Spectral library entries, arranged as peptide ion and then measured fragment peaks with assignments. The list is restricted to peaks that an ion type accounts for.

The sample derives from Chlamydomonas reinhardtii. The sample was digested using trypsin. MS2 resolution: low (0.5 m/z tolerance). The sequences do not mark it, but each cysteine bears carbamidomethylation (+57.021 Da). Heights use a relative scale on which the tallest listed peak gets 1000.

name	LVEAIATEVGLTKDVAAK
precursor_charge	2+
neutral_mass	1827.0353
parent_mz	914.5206
m/z|intensità|assegnazione
413.28|213|b4
732.54|355|y7
808.68|502|y16++
845.62|313|y8
902.61|788|y9
903.61|344|y9 M+1
905.46|307|prec-H2O++
1001.67|649|y10
1130.68|302|y11
1131.70|262|y11 M+1
1231.78|618|y12
1232.75|462|y12 M+1
1302.80|1000|y13
1303.82|725|y13 M+1
1440.94|233|b14
1441.90|249|b14 M+1
END
Conf.: very strong

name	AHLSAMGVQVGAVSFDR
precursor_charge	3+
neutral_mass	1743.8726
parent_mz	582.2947
m/z|intensità|assegnazione
384.28|170|b8++
425.85|203|y8++
437.25|486|y3
438.24|139|y3 M+1
448.38|253|b9++
489.90|251|y9++
497.93|1000|b10++
524.27|693|y4
525.23|179|y4 M+1
526.41|465|b11++
561.99|661|b12++
611.50|719|b13++
623.32|301|y5
624.29|148|y5 M+1
655.05|843|b14++
694.36|167|y6
751.39|741|y7
752.46|358|y7 M+1
786.11|118|b16++
850.47|158|y8
851.52|112|y8 M+1
895.49|166|b9
END
Conf.: very strong

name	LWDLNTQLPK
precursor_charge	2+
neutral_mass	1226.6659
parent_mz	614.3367
m/z|intensità|assegnazione
244.17|263|y2
300.18|307|b2
586.32|322|y5
605.52|1000|prec-H2O++
700.41|352|y6
701.43|207|y6 M+1
813.60|234|y7
928.59|840|y8
929.56|504|y8 M+1
967.55|191|b8-NH3
END
Conf.: very strong